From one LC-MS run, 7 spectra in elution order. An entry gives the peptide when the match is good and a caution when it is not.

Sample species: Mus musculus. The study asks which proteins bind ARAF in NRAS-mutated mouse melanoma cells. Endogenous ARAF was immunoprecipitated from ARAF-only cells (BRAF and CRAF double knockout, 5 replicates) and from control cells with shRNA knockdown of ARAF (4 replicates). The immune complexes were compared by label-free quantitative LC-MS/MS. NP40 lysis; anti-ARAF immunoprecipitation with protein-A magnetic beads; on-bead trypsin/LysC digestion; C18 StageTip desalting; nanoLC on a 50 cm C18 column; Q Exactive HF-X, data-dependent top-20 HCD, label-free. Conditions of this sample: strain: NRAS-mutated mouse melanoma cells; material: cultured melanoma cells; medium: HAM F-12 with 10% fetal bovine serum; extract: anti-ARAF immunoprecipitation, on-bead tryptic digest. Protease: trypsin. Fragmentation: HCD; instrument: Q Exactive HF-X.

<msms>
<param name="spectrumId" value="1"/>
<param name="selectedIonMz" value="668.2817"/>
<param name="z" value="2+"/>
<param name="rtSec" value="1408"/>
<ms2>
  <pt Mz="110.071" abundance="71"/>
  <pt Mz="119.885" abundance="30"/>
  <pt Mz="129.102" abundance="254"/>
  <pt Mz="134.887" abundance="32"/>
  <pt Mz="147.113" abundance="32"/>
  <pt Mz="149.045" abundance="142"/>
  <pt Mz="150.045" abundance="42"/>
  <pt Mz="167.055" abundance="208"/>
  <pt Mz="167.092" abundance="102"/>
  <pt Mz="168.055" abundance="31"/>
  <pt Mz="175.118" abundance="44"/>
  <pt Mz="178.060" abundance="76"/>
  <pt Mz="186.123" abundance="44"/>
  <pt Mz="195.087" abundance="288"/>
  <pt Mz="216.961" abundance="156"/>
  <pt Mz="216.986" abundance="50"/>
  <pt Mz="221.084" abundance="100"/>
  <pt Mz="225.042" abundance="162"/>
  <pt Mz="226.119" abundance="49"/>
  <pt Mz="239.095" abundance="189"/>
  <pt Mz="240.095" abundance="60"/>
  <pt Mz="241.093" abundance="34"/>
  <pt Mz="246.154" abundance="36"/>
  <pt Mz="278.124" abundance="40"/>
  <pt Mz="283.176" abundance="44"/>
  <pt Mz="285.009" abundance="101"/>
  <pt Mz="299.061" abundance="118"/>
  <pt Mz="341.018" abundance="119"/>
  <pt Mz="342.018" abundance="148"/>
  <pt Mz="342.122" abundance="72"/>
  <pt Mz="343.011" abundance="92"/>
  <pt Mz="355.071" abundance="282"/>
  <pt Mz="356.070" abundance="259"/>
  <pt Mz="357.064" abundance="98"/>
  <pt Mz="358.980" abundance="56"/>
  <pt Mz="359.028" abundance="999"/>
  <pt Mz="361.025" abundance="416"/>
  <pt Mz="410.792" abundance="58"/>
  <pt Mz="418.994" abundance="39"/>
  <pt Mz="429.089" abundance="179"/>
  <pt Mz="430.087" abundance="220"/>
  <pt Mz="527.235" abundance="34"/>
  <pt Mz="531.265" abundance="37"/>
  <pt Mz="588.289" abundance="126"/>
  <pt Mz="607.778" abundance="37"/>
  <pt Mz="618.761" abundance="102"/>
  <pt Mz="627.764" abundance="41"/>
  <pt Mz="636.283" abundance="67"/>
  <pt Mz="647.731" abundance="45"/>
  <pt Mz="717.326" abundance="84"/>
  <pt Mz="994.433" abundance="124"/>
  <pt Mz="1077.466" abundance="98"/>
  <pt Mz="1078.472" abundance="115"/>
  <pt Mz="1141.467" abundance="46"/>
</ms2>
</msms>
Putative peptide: GHM(+15.99)NYEGPGMAR, 99%
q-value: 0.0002 | Observed mass: 1334.549 Da
Fragment annotation:
195.087 b2
588.289 y6
994.433 y9
1078.472 y10-CH4SO isotope
167.092 a2
1077.466 y10-CH4SO
717.326 y7
342.122 b3
110.071 imm. H
636.283 precursor-CH4SO++
1141.467 y10
175.118 y1
278.124 b3-CH4SO
531.265 y5
246.154 y2

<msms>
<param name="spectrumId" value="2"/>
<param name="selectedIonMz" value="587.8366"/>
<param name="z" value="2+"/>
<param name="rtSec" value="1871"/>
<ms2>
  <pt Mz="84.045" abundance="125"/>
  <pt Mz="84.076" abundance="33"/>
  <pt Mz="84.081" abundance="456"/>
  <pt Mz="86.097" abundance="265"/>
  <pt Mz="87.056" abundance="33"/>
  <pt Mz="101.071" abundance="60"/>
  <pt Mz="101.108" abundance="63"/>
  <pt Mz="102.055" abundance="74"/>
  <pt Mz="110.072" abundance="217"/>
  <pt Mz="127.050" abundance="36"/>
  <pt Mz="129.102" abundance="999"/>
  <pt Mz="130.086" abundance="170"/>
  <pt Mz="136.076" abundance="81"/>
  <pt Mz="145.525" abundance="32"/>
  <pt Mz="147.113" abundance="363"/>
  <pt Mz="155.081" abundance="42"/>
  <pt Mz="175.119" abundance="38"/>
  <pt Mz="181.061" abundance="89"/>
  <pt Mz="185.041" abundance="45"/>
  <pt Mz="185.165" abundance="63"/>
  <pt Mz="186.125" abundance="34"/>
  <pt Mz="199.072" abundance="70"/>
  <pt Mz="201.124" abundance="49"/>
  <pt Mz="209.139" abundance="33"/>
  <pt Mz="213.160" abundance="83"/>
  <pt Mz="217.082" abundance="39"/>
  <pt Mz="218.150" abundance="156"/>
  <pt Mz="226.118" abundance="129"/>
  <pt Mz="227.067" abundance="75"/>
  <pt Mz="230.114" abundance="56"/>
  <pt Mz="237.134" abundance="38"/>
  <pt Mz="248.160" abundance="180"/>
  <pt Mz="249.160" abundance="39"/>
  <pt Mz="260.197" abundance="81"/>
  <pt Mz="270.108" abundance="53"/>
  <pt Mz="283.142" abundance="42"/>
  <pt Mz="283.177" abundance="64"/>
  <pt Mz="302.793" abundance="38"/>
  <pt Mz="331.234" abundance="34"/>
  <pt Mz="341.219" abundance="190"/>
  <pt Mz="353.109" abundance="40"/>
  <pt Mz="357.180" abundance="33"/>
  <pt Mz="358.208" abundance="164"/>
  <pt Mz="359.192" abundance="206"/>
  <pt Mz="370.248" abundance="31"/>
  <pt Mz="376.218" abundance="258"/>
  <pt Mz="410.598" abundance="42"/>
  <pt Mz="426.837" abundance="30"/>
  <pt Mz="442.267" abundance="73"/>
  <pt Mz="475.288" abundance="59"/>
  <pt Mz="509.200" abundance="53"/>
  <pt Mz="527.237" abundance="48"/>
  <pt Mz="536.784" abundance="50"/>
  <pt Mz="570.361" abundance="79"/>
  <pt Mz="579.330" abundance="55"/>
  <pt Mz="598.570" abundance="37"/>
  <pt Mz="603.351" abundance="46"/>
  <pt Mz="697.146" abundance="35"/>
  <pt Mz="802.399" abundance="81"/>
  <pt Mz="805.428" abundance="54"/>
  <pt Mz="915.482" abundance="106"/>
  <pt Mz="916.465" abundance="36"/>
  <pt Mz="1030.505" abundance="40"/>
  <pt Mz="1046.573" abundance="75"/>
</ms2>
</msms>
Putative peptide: KGAISSEEIIK, 99%
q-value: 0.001 | Observed mass: 1173.659 Da
Fragment annotation:
129.102 y1-H2O
84.081 imm. K-NH3
147.113 y1
86.097 imm. L/I
359.192 internal-AISS
130.086 y1-NH3
84.045 imm. E-H2O
915.482 b9
802.399 b8
260.197 y2
1046.573 y10
102.055 imm. E
101.108 a1
579.330 precursor-NH3++
805.428 y7
186.125 b2
370.248 b4

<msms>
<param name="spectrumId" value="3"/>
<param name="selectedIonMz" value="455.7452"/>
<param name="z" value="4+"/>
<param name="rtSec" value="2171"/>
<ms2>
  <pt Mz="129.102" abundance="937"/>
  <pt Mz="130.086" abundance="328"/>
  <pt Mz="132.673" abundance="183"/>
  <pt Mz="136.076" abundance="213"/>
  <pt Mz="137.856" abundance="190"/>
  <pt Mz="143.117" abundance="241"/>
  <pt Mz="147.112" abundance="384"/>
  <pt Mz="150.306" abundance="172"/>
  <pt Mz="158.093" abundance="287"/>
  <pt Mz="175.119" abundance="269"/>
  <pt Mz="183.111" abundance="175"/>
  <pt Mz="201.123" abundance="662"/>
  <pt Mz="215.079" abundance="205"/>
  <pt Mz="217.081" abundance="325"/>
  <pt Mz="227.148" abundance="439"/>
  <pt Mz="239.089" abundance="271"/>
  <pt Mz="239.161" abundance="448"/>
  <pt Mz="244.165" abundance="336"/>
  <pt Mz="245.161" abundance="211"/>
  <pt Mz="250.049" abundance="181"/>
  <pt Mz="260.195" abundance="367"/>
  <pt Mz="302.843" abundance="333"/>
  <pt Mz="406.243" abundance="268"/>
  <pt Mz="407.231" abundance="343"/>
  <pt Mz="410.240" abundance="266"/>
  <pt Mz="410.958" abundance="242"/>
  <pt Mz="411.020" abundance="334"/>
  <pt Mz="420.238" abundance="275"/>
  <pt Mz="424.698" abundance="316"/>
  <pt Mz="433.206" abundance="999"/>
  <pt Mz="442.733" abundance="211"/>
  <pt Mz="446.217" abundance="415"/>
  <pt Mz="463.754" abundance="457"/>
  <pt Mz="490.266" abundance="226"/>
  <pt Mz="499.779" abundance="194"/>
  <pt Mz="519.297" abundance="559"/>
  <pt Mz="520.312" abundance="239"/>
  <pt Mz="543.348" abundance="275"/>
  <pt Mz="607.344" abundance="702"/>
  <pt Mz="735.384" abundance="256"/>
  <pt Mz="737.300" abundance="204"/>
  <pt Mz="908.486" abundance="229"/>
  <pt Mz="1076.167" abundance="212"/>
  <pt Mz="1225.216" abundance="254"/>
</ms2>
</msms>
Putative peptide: KPRGTEGLSASESLM(+15.99)LK, 90%
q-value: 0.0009 | Observed mass: 1818.952 Da
Fragment annotation:
129.102 y1-H2O
607.344 y5
463.754 b9++
147.112 y1
260.195 y2
407.231 y3
130.086 y1-NH3
420.238 b8++
543.348 y5-CH4SO
520.312 y4
908.486 b9-H2O
490.266 b10-H2O++

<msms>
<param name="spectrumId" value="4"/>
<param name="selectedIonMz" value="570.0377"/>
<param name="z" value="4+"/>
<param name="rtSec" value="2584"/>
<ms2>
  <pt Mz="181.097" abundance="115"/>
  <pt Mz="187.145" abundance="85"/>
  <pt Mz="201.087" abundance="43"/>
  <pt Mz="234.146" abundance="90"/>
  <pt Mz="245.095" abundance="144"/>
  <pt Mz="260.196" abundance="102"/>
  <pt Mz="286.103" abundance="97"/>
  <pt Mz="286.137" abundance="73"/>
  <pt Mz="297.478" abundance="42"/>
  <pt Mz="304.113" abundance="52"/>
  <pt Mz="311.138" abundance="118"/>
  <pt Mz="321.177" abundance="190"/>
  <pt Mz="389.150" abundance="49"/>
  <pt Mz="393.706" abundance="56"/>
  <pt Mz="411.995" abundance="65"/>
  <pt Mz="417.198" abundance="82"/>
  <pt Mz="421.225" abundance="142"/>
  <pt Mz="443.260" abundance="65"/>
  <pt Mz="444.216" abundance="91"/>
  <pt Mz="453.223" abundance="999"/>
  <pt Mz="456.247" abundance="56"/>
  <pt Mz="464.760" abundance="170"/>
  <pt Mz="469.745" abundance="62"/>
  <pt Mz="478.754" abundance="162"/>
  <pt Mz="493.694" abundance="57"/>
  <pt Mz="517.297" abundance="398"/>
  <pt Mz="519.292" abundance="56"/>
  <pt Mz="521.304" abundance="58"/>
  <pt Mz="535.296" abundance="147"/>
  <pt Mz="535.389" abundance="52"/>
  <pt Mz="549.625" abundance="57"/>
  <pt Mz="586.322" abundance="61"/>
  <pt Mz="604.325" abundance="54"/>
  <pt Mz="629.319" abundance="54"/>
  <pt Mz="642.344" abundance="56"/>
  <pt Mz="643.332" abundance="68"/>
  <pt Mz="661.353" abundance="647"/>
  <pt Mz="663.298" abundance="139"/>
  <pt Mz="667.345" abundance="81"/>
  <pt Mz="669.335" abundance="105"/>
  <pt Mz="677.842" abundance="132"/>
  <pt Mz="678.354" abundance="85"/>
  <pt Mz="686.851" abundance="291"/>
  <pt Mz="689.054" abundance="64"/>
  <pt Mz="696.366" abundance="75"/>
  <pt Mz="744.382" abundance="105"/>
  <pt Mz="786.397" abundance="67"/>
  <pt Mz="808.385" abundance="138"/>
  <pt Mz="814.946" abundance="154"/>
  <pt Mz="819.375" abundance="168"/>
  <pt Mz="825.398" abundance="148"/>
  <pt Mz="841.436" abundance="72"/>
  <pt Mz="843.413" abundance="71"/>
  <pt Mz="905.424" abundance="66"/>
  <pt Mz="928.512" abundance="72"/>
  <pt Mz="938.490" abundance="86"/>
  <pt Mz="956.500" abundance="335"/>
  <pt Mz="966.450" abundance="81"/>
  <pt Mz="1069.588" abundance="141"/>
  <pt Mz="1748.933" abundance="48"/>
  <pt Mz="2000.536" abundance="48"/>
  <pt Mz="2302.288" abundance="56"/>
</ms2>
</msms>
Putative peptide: GKEKEVDGLLTSDPM(+15.99)GSPVSSK, 99%
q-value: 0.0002 | Observed mass: 2276.122 Da
Fragment annotation:
453.223 y9++
661.353 y7
517.297 y5
956.500 b9
686.851 b13++
321.177 y3
478.754 b9++
825.398 b8-H2O
535.296 b10++
245.095 internal-PM(+15.99)
421.225 y9-CH4SO++
1069.588 b10
808.385 y8
677.842 b13-H2O++
744.382 y8-CH4SO
286.103 internal-TSD-H2O
444.216 y9-H2O++
234.146 y2
938.490 b9-H2O
417.198 internal-LTSD
286.137 internal-DGL
928.512 a9
841.436 y9-CH4SO
843.413 b8
643.332 y7-H2O
786.397 b7
443.260 b4
469.745 b9-H2O++
586.322 y6-H2O
393.706 b7++
604.325 y6
304.113 internal-TSD
389.150 internal-PM(+15.99)GS

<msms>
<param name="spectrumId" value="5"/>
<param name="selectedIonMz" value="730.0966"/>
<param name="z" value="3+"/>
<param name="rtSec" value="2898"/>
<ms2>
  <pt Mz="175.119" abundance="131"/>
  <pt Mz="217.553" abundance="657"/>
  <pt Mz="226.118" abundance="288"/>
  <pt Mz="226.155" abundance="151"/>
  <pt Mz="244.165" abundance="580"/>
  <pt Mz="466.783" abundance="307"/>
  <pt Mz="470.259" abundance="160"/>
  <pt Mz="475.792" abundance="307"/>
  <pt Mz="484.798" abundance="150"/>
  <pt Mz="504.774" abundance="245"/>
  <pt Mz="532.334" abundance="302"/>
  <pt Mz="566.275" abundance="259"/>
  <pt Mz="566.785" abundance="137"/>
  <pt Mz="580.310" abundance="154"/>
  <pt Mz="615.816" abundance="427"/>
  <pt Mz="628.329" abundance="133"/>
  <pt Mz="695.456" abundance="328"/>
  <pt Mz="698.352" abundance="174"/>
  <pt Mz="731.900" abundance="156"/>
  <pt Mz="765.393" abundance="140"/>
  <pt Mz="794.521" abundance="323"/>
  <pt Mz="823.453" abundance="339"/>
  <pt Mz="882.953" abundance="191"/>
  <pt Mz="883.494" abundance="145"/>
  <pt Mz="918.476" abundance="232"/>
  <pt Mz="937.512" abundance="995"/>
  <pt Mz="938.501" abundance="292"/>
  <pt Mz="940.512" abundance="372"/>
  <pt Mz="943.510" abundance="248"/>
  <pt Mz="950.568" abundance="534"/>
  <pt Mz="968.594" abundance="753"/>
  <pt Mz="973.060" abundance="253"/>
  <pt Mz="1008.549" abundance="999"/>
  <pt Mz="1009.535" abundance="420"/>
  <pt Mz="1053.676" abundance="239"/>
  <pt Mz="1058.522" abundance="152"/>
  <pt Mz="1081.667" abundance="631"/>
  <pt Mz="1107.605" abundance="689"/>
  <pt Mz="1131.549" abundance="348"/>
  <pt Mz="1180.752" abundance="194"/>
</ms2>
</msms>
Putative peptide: VQRVLVVSSIVAGGPQKPEPK, 90%
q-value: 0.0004 | Observed mass: 2187.268 Da
Fragment annotation:
1008.549 y10
937.512 y9
968.594 b9
1107.605 y11
1081.667 b10
244.165 y2
950.568 b9-H2O
823.453 y7
695.456 b6
794.521 b7
475.792 b9-H2O++
532.334 b10-H2O++
226.118 internal-PQ
973.060 b19++
504.774 y10++
1053.676 a10
1180.752 b11
470.259 y4
580.310 internal-PQKPE
226.155 y2-H2O
484.798 b9++

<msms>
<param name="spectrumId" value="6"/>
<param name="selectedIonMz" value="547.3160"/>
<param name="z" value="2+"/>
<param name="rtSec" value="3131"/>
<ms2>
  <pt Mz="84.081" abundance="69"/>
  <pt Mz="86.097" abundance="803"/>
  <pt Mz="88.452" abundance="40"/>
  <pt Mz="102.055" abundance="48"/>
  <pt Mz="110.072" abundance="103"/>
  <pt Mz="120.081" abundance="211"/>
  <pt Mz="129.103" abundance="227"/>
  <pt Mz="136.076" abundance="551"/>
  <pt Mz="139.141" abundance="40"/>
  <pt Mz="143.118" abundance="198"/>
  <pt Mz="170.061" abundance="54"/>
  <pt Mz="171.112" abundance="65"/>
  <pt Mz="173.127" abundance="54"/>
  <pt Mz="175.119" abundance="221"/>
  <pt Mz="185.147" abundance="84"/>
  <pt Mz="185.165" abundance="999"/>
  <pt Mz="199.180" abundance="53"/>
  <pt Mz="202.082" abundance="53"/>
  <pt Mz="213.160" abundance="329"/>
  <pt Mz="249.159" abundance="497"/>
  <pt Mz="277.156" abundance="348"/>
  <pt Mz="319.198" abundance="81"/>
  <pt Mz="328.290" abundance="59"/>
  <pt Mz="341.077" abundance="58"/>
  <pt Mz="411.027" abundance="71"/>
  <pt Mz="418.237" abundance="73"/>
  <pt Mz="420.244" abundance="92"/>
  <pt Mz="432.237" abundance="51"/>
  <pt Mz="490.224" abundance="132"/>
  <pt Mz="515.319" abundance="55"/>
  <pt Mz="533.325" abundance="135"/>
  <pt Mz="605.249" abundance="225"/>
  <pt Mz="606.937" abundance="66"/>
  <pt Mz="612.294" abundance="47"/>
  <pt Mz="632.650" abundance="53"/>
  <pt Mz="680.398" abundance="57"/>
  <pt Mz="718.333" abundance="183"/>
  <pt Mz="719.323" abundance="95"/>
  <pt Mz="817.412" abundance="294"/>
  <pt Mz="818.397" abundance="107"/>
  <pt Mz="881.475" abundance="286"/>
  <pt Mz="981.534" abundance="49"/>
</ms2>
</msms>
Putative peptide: LVNSFLTTAK, 99%
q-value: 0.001 | Observed mass: 1092.617 Da
Fragment annotation:
185.165 a2
86.097 imm. L/I
213.160 b2
881.475 y8
129.103 y1-H2O
120.081 imm. F
533.325 y5
420.244 y4
319.198 y3
84.081 imm. K-NH3
680.398 y6
515.319 y5-H2O
202.082 internal-NS
432.237 y8-H2O++

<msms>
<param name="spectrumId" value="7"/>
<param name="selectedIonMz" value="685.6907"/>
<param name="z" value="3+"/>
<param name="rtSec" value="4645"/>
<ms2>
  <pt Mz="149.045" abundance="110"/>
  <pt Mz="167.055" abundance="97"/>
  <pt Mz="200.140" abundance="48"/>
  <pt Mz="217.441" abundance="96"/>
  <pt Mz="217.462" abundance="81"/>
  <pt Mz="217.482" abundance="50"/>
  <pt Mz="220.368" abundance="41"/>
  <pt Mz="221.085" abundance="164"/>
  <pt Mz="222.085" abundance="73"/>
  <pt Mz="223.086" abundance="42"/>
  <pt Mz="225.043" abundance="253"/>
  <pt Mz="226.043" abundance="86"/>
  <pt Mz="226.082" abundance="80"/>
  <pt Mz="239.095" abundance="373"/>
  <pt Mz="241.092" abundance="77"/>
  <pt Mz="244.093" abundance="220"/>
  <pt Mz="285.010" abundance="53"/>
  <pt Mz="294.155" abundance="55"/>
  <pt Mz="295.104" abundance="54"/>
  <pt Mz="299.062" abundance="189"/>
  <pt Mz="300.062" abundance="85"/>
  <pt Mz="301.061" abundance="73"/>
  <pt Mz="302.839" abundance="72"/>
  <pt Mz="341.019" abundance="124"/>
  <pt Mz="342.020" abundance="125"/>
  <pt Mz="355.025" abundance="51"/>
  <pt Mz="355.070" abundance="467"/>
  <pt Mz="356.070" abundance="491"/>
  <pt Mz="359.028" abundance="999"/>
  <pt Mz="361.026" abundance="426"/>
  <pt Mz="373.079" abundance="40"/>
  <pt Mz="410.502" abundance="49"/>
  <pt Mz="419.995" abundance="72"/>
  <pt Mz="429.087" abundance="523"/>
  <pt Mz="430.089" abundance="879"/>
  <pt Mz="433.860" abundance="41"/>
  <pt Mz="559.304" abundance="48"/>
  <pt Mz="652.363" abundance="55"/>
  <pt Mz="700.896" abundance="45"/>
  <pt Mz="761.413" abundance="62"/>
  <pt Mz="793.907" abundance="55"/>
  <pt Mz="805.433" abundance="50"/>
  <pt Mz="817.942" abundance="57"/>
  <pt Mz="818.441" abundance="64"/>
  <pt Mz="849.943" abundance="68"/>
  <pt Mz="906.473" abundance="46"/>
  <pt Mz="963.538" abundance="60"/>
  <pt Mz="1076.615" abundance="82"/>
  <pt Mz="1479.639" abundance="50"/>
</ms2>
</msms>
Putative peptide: DQIIFM(+15.99)VGRGYLSPDLSK, 60%
Observed mass: 2054.050 Da
Fragment annotation:
244.093 b2
226.082 b2-H2O
849.943 y15++
559.304 y5
906.473 y16++